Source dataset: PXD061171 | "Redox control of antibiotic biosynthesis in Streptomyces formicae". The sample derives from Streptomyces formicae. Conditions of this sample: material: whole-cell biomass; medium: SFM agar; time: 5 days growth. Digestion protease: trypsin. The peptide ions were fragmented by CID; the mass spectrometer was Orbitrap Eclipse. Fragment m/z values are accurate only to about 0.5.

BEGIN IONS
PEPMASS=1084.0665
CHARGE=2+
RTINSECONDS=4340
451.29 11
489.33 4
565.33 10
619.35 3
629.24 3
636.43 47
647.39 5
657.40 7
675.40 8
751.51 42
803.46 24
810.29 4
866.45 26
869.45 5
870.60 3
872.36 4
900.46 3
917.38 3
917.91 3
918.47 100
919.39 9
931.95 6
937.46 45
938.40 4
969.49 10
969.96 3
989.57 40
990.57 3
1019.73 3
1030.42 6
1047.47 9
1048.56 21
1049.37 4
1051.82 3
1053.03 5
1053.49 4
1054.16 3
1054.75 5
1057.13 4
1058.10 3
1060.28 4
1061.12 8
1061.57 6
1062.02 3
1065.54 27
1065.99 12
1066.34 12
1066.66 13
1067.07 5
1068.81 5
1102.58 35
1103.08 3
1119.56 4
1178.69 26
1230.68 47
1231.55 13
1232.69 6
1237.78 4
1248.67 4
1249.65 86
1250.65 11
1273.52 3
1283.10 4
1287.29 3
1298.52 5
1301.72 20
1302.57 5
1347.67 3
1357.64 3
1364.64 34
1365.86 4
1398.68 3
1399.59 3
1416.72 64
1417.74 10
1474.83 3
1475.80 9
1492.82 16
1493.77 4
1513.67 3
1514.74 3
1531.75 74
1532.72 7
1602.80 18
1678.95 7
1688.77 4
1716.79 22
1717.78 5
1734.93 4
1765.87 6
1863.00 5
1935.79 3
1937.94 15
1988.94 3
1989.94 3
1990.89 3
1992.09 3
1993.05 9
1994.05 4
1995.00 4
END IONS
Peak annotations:
* 451.29 = y1
* 489.33 = b2
* 565.33 = y2
* 619.35 = y3-17
* 636.43 = y3
* 647.39 = a3
* 657.40 = b3-18
* 675.40 = b3
* 751.51 = y4
* 803.46 = b4
* 866.45 = y5
* 900.46 = b5-18
* 918.47 = b5
* 919.39 = b5 isotope
* 937.46 = y6
* 938.40 = y6 isotope
* 989.57 = b6
* 990.57 = b6 isotope
* 1047.47 = y7-18
* 1048.56 = y7-17
* 1049.37 = y7-17 isotope
* 1065.54 = y7
* 1102.58 = b7
* 1178.69 = y8
* 1230.68 = b8
* 1231.55 = b8 isotope
* 1249.65 = y9
* 1250.65 = y9 isotope
* 1301.72 = b9
* 1302.57 = b9 isotope
* 1347.67 = y10-17
* 1364.64 = y10
* 1398.68 = b10-18
* 1416.72 = b10
* 1417.74 = b10 isotope
* 1474.83 = y11-18
* 1475.80 = y11-17
* 1492.82 = y11
* 1493.77 = y11 isotope
* 1513.67 = b11-18
* 1531.75 = b11
* 1532.72 = b11 isotope
* 1602.80 = b12
* 1678.95 = y12
* 1716.79 = b13
* 1717.78 = b13 isotope
* 1765.87 = y13
Assignment: [TMTpro]-PSWQDALQADDANK[TMTpro]
Reliability: very high
Also possible: none
Formula: C82[13C]14H149N21[15N]4O31 | Matched intensity: 79% | Bond coverage: 13 of 13 | Protein: Phosphoribosylformylglycinamidine synthase subunit PurL (purL, A0A291QBA2) | Taxon: Streptomyces formicae | Observed mass: 2166.118 Da | Stretches of unproven order: none